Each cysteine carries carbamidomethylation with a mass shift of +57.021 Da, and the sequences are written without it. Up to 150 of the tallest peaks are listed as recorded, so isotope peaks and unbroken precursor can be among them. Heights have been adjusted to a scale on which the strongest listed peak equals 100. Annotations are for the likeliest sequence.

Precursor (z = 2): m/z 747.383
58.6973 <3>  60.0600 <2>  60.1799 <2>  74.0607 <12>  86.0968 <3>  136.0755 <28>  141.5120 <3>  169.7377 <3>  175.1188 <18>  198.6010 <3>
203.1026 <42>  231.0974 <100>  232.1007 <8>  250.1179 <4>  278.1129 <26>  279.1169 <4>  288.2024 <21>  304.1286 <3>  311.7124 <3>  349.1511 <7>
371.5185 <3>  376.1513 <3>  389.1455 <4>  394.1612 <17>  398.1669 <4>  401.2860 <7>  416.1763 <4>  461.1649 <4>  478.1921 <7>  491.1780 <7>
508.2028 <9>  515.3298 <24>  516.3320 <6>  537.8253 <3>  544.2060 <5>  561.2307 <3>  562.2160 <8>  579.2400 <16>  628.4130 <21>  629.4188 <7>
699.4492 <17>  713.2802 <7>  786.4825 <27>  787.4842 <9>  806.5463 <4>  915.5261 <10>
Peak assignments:
- y1 +R, 175.1188
- y2 +L, 288.2024
- y3 +I, 401.2860
- y4 +N, 515.3298
- y5 +I, 628.4130
- y6 +A, 699.4492
- y7 +S, 786.4825
- y8 +E, 915.5261
- b2 +TE, 231.0974
- b3 +Y, 394.1612
- b4 +N, 508.2028
- b5 +A, 579.2400
- b3-H2O, 376.1513
- b4-NH3, 491.1780
- b5-H2O, 561.2307
- b5-NH3, 562.2160
- a1, 74.0607
- a2, 203.1026
- internal YN-CO, 250.1179
- internal YN, 278.1129
- internal YNA, 349.1511
- internal EYNA, 478.1921
- imm. L/I, 86.0968
- imm. Y, 136.0755
- b2 M+1, 232.1007
- internal YN M+1, 279.1169
- y4 M+1, 516.3320
- y5 M+1, 629.4188
- y7 M+1, 787.4842
Assignment: TEYNAESAINILR
P(correct): 99%
Chemical formula: C64H104N18O23
Cleavages seen: 11 of 12
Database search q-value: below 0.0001
Protein: dTDP-4-dehydrorhamnose reductase (CNAG_03725, J9VII7)
Protein positions: 169-181
Neutral mass: 1492.751 Da
Order not fixed by the main ion series: T1-E2

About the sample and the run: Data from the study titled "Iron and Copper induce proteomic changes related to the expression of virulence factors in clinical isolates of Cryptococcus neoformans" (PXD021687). Origin (species): Cryptococcus neoformans VNI. Recorded for this sample: strain: clinical isolate 2807 (VNI); material: cytoplasmic protein extract of yeast cells; medium: minimal medium. Protein cleavage by trypsin. Instrument used: Q Exactive HF.